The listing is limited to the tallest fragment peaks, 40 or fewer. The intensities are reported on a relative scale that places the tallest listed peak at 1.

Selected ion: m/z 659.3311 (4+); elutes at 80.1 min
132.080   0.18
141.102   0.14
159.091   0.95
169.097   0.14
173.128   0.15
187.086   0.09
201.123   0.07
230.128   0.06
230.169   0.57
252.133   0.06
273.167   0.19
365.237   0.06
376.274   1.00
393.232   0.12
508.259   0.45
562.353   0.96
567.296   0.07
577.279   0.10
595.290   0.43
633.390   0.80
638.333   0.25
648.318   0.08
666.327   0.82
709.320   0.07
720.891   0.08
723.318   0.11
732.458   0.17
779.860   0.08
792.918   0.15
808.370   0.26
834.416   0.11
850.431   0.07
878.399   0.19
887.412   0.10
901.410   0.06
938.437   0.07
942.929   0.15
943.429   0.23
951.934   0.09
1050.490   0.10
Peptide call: unassigned

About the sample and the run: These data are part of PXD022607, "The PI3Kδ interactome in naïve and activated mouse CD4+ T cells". The sample was obtained from Mus musculus. Protease: trypsin. Recorded with HCD fragmentation (instrument: Q Exactive Plus).